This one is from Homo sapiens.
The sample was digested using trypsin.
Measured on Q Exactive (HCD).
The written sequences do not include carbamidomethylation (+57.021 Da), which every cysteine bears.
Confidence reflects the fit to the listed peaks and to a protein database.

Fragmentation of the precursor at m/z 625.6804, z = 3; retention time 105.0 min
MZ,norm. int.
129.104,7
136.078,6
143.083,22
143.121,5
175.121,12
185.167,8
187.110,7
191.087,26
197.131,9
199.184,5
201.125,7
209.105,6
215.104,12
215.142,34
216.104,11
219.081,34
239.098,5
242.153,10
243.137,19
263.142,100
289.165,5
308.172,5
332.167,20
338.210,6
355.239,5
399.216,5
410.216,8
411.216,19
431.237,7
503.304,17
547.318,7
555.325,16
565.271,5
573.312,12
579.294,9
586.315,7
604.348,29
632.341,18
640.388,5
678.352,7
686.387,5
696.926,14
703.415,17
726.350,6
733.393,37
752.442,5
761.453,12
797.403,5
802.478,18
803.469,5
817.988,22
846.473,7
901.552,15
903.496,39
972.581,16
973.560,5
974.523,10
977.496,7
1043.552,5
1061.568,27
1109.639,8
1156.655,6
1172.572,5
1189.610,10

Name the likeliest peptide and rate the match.
SMLVAAIQSAGLTETLNR - confident

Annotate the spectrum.
y1	175.121
a2	191.087
b2	219.081
internal-VAA	242.153
y2	289.165
b3	332.167
internal-LVAA	355.239
b4	431.237
y4	503.304
b6	573.312
y11-H2O^2+	586.315
y5	632.341
b7	686.387
y6	733.393
y7	846.473
y8	903.496
y9	974.523
y10-H2O	1043.552
y10	1061.568
y11	1189.610

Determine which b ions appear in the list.
b2, b3, b4, b6 and b7.

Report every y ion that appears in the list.
y1, y2, y4, y5, y6, y7, y8, y9, y10 and y11.

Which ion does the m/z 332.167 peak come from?
The peak at m/z 332.167 comes from b3, that is, the first 3 residues (SML), charge 1+.

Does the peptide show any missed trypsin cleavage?
The peptide contains none.